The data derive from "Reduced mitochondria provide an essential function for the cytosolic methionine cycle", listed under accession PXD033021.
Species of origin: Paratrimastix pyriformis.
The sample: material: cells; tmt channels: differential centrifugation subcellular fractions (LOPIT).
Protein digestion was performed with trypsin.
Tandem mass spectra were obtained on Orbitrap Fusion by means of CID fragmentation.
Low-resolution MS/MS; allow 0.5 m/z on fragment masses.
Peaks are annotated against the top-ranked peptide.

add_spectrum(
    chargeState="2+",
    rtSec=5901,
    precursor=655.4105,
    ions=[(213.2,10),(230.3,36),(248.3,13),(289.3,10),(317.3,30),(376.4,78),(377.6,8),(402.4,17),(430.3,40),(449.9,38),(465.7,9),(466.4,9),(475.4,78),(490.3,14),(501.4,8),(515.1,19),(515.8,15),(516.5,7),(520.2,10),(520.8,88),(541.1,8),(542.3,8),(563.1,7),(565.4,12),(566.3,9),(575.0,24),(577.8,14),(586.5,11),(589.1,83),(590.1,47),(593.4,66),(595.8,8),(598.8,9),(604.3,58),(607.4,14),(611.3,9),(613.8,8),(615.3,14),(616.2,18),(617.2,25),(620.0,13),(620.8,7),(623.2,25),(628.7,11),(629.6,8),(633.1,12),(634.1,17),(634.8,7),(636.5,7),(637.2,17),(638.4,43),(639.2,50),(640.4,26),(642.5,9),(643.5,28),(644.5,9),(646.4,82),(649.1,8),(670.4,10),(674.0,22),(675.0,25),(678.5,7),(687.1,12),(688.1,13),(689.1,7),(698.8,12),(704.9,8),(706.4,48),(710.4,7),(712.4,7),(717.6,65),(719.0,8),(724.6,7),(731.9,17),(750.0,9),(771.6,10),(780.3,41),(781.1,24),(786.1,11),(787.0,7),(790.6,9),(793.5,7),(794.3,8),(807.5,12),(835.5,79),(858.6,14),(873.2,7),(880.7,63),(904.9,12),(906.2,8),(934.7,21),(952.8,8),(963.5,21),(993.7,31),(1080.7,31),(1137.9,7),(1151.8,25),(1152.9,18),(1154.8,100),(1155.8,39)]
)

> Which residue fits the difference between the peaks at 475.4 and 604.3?
The gap amounts to 128.9; the matching residue is glutamate (E) at residue mass 129.0.

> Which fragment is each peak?
376.4 is y1 +K(+229.16); 475.4 is y2 +V; 604.3 is y3 +E; 717.6 is y4 +L; 880.7 is y5 +Y; 993.7 is y6 +L; 317.3 is b1 +(+229.16)-S; 430.3 is b2 +L; 593.4 is b3 +Y; 706.4 is b4 +L; 835.5 is b5 +E; 934.7 is b6 +V; 586.5 is y3-H2O; 289.3 is a1; 402.4 is a2; 565.4 is a3; 678.5 is a4; 646.4 is precursor-H2O²⁺

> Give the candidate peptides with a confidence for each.
(+229.16)-SLYLEVK(+229.16), probability 99%

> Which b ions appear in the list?
b1, b2, b3, b4, b5 and b6.

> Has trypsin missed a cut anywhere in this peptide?
The peptide contains none.

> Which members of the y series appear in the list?
y1, y2, y3, y4, y5 and y6.

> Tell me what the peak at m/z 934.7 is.
The peak at m/z 934.7 is the ion b6, which here means the first 6 residues (SLYLEV), charge 1+.